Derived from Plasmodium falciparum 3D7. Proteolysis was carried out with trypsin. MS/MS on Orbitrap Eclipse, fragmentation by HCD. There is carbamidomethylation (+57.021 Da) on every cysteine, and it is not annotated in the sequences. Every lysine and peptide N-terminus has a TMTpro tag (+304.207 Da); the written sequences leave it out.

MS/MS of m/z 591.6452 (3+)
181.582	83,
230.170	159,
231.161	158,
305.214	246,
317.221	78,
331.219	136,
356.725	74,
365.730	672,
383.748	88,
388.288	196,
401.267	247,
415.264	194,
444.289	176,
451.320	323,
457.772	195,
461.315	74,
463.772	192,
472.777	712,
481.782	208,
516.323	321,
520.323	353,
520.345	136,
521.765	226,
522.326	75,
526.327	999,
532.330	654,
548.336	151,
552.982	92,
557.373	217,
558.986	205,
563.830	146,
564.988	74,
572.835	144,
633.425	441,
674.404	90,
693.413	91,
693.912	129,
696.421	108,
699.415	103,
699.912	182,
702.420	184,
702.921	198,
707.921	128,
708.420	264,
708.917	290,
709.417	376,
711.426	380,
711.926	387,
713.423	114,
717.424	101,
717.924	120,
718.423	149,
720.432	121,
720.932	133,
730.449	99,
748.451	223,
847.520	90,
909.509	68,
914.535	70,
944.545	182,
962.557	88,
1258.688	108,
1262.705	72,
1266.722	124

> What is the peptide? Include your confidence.
RLSS(ph)VDLS(ph)K
Reliability: almost certain, 98%
Competing matches: nothing close

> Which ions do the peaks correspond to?
451.320 [y1 +K], 461.315 [b1 +R], 231.161 [b1 2+], 331.219 [b3 2+ +LS], 521.765 [b6 2+ +S(ph)VD], 520.345 [y2-H3PO4], 748.451 [y4-H3PO4], 847.520 [y5-H3PO4], 557.373 [b2-NH3], 730.449 [b4-H3PO4], 365.730 [b4-H3PO4 2+], 415.264 [b5-H3PO4 2+], 944.545 [b6-H3PO4], 472.777 [b6-H3PO4 2+], 558.986 [precursor-H3PO4 3+], 305.214 [tag ion]

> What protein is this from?
Phospholipid-transporting ATPase (PF3D7_1219600, Q8I5L4), residues 322 to 330.

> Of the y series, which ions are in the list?
y1.

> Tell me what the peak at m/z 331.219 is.
Assignment for m/z 331.219: b3 2+, i.e. the first 3 residues (RLS), charge 2+.